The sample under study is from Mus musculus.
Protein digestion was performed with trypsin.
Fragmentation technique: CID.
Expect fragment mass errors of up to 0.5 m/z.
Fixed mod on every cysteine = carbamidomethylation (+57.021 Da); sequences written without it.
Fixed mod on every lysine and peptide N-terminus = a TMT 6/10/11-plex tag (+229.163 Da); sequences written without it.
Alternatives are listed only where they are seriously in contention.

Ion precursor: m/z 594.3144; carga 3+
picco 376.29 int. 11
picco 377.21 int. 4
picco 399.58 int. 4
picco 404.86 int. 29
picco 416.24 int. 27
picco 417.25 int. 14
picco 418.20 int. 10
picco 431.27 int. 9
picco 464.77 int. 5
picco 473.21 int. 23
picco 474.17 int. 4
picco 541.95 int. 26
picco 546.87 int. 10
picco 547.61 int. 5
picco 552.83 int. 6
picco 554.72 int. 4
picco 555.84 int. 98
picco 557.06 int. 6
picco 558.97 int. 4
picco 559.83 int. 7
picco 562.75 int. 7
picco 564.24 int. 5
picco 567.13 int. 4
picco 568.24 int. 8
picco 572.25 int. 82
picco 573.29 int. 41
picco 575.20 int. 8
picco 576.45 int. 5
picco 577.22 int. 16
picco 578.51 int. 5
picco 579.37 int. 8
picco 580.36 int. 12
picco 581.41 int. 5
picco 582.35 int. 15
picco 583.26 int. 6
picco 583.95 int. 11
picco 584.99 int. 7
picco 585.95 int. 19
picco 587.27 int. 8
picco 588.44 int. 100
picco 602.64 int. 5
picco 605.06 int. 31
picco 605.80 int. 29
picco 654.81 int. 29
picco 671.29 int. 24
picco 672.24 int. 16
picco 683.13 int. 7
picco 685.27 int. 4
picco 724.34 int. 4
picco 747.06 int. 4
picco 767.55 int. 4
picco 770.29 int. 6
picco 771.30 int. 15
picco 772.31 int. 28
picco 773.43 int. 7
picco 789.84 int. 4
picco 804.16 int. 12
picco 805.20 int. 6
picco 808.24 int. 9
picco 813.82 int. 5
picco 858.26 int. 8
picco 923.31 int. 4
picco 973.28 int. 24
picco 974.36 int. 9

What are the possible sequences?
SNPGSWDHVVGQIR (99%)

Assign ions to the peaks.
prec-H2O(3+)	588.44
b8(2+)	555.84
y5	572.25
y5 iso1	573.29
b9(2+)	605.06
y7(2+)	404.86
b10(2+)	654.81
y3	416.24
b7	973.28
y6	671.29
y4	473.21
b13(2+)	804.16
b7 iso1	974.36
b2	431.27
y7	808.24
b6	858.26
b4-NH3	568.24
y4 iso1	474.17
y8	923.31

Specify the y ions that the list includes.
y3, y4, y5, y6, y7 and y8.

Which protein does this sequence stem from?
Isoform 4 of Synaptotagmin-7 (Syt7, Q9R0N7-4), residues 172 to 185; it is shared, with other genes numbering 3.

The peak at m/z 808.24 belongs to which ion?
m/z 808.24 corresponds to y7, i.e. the last 7 residues (HVVGQIR), charge 1+.

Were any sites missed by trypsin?
No missed cleavages.